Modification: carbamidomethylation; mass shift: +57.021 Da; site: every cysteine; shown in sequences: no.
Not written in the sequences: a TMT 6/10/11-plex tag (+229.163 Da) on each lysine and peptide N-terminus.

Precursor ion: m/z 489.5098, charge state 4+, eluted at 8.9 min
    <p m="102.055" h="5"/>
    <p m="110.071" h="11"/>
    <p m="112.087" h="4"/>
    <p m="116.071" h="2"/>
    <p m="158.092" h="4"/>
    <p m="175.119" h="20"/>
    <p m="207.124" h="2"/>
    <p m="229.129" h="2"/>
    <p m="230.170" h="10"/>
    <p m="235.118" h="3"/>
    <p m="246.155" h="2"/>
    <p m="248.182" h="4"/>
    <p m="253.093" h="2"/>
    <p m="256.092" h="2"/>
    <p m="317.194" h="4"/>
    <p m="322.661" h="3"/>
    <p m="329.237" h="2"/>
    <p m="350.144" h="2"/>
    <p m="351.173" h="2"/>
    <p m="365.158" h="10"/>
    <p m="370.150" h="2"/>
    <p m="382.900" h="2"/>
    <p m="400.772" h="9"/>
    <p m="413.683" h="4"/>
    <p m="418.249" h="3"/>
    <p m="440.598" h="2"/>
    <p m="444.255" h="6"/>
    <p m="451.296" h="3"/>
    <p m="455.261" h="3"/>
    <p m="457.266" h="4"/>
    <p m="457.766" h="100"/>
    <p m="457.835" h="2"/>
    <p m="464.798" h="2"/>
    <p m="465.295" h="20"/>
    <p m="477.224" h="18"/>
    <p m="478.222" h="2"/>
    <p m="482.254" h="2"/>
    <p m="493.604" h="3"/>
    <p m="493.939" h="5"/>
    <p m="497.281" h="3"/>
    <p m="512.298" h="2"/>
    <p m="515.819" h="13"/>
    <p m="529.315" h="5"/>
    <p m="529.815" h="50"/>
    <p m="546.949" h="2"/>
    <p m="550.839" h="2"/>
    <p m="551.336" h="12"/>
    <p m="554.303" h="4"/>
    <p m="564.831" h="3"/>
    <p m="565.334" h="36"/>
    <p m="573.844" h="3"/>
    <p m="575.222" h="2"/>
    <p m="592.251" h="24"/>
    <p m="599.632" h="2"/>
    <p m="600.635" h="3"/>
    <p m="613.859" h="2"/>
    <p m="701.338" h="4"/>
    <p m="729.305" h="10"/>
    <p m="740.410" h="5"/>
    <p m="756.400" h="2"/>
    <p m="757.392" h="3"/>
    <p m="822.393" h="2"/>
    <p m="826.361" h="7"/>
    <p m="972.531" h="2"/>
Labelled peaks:
102.055,E immonium
110.071,H immonium
112.087,R-NH3 immonium
158.092,y(1)-NH3
175.119,y(1)
207.124,internal PH-CO
229.129,y(2)-NH3
230.170,whole tag
235.118,internal PH
246.155,y(2)
253.093,internal HD
317.194,y(3)
329.237,b(1)
350.144,internal PHD
365.158,y(6)++
400.772,b(3)++
413.683,y(7)++
455.261,b(8)+++
465.295,b(4)++
477.224,y(4)
493.604,b(9)+++
529.815,b(5)++
546.949,b(10)+++
565.334,b(6)++
575.222,y(5)-NH3
592.251,y(5)
613.859,b(7)++
729.305,y(6)
826.361,y(7)
Putative peptide: VNKEEAPHDCAAR
Confidence: 0.99
Could also be: n/a
Theoretical neutral mass: 1954.0096 Da
Error: +0.2 ppm
Intensity explained: 56%
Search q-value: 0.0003
From protein: m7GpppN-mRNA hydrolase (DCP2, A0A8V0XZ75)
Location: 131-143
Protein's organism: Gallus gallus

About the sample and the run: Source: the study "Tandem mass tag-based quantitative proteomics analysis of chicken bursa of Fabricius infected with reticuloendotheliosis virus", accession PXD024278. The sample was obtained from Gallus gallus. Sample details: strain: specific-pathogen-free chicken; material: bursa of Fabricius; fraction: 5. The digesting enzyme was trypsin. The instrument in this experiment was Q Exactive Plus; ions were fragmented by HCD.